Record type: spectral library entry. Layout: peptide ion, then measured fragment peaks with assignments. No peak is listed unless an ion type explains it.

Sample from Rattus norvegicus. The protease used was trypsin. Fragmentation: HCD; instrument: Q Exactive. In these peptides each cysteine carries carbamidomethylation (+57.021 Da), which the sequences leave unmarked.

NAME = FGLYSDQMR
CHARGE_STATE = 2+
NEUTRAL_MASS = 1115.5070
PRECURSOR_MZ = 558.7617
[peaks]
(799.340,999) = y6
(636.276,861) = y5
(969.443,453) = y8
(205.097,430) = b2
(175.119,373) = y1
(434.218,288) = y3
(912.424,193) = y7
(318.181,145) = b3
(177.102,138) = a2
(158.093,86) = y1-NH3
$$$$
Confidence in the match: very high

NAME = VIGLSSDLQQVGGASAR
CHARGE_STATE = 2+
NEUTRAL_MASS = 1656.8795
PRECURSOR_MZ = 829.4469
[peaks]
(1275.628,999) = y13
(518.268,841) = y6
(270.181,841) = b3
(185.165,797) = a2
(1445.729,575) = y15
(873.452,511) = y9
(1188.597,485) = y12
(213.160,479) = b2
(745.395,468) = y8
(617.337,412) = y7
(986.536,358) = y10
(1101.565,274) = y11
(175.119,264) = y1
(333.186,170) = y3
(461.247,126) = y5
(672.357,124) = b7
(230.114,120) = internal-ASA
(212.102,82) = internal-ASA-H2O
(258.145,79) = internal-GLS
(284.197,72) = internal-IGL
$$$$
Confidence in the match: very high

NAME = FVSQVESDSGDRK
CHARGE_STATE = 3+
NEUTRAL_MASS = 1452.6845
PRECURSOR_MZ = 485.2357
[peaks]
(219.149,999) = a2
(216.098,861) = internal-SQ
(893.396,426) = y8
(992.460,373) = y9
(764.355,267) = y7
(562.293,247) = y5
(247.144,210) = b2
(315.165,127) = internal-VSQ
(303.213,121) = y2
(677.323,93) = y6
(475.260,68) = y4
(147.113,67) = y1
(875.387,67) = b8-NH3
(188.103,62) = internal-SQ-CO
(201.124,62) = internal-VE-CO
(297.156,58) = internal-VSQ-H2O
(229.118,50) = internal-VE
$$$$
Confidence in the match: very high

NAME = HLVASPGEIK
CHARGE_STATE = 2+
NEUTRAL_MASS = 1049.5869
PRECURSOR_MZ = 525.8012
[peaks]
(223.155,999) = a2
(251.151,937) = b2
(800.450,528) = y8
(147.112,522) = y1
(543.312,370) = y5
(791.394,268) = b8
(260.198,257) = y2
(215.140,206) = internal-EI-CO
(701.375,201) = y7
(284.124,172) = internal-PGE
(332.206,167) = b3-H2O
(630.344,163) = y6
(243.133,149) = internal-EI
(913.526,148) = y9
(303.176,137) = b6^2
(446.267,137) = y4
(397.206,121) = internal-PGEI
(490.281,120) = b5-H2O
(185.092,116) = internal-SP
$$$$
Confidence in the match: very high